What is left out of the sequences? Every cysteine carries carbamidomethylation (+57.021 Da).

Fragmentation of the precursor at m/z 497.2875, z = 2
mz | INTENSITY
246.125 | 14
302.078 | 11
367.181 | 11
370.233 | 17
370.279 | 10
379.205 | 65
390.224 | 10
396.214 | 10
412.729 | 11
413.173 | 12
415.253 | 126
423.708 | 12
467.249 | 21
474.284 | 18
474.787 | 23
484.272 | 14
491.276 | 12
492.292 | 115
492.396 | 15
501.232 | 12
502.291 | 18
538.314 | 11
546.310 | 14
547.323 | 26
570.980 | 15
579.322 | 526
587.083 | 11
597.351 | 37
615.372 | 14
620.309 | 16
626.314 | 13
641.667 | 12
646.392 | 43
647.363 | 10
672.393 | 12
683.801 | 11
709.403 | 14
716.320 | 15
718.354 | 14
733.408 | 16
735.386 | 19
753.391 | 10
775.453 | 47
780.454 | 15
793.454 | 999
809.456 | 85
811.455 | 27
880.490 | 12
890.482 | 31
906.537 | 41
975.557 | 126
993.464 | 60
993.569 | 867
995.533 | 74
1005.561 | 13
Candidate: SLK(hib)SLGFR
Conf.: fairly high
Formula: C45H76N12O13 | Mass error: -5.1 ppm | Share of listed intensity explained: 76% | Protein's organism: Mus musculus | Measured neutral mass: 992.560 Da
Labelled peaks:
793.454: y6
993.569: parent
579.322: y5
415.253: b3
492.292: y4
379.205: y3
775.453: y6-H2O
906.537: y7
597.351: b5-H2O
474.284: y4-H2O
502.291: b4
615.372: b5
484.272: b4-H2O
672.393: b6

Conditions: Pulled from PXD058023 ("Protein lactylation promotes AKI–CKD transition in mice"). The sample derives from Mus musculus. The sample: material: kidney. Enzyme: trypsin. Spectra were acquired on timsTOF Pro. Charge deconvolution was applied to those fragments whose charge was readable.